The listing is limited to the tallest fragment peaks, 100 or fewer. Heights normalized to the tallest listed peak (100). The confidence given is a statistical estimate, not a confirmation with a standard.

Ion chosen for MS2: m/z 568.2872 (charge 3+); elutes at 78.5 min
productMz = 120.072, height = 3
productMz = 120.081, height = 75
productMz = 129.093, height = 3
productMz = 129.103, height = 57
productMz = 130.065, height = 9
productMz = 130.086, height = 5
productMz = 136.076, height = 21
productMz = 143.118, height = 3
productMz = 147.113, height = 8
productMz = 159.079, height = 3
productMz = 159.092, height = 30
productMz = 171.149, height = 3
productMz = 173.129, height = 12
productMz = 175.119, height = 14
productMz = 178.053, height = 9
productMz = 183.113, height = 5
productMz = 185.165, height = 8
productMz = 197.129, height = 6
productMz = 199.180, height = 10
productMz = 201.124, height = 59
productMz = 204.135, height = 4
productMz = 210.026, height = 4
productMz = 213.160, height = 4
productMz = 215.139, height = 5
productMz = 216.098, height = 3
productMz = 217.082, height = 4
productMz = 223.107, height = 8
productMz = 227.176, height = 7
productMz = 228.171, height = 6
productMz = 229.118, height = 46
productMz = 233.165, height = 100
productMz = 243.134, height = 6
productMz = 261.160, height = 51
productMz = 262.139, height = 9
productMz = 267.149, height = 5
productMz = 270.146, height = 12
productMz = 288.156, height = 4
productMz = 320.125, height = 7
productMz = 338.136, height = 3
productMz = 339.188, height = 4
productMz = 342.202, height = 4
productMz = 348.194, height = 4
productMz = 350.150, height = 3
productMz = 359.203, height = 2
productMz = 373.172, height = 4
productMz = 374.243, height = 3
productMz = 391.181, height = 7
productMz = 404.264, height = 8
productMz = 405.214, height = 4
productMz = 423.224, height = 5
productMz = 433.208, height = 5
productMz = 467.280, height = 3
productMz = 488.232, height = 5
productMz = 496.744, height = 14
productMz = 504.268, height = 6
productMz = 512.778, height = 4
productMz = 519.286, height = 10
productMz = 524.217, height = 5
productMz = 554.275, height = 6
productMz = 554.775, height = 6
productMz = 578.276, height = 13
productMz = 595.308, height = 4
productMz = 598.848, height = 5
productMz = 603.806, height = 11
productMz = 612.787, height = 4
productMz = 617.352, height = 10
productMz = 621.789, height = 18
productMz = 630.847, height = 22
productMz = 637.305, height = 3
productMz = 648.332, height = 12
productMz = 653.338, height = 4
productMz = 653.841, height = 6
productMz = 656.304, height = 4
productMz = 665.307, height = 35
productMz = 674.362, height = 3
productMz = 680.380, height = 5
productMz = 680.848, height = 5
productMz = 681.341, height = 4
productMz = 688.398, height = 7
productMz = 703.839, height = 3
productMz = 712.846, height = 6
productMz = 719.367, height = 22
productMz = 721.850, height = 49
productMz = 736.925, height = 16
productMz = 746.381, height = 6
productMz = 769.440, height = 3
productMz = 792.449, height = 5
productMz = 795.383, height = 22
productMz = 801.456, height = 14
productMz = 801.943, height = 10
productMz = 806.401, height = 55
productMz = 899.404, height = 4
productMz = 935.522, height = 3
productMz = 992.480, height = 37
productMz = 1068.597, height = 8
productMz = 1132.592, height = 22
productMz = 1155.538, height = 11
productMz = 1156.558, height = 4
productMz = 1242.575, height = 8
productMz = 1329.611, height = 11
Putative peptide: IFLSSYWSAEDTKR 0.99
Mods: none; Calculated mass: 1701.8362 Da; Share of listed intensity explained: 61%; Cleavages seen: 12 of 13; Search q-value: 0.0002; Protein's organism: Pristionchus pacificus; Observed mass: 1701.840 Da
Assigned peaks:
mz,ion
233.165,a2
120.081,F immonium
201.124,int. LS
806.401,y7
261.160,b2
721.850,y12^2
992.480,y8
665.307,y11^2
159.092,W immonium
795.383,y13^2
719.367,y6
136.076,Y immonium
621.789,y10^2
496.744,y8^2
175.119,y1
578.276,y9^2
173.129,int. LS-28
648.332,y5
270.146,int. LSS-18
1155.538,y9
1329.611,y11
519.286,y4
404.264,y3
1242.575,y10
320.125,int. SSY-18
712.846,y12-18^2
183.113,int. LS-18
524.217,int. SSYW
488.232,y8-17^2
288.156,int. LSS
612.787,y10-18^2
656.304,y11-18^2
217.082,int. DT
348.194,int. FLS
338.136,int. SSY
374.243,b3
350.150,int. YW

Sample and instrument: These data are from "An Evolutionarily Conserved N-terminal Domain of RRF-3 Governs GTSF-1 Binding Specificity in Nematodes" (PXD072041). The study's record names Caenorhabditis briggsae and Pristionchus pacificus. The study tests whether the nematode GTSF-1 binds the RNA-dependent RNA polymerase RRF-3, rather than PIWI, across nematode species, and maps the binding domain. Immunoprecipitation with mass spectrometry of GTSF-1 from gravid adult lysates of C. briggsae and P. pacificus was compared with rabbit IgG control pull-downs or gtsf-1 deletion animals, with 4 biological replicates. Sample details: material: whole animals (gravid adults); genotype: wild type; treatment: IgG control (rabbit IgG); time: adult; extract: immunoprecipitation. The sample was digested using trypsin. Spectra were recorded on Q Exactive Plus using HCD fragmentation.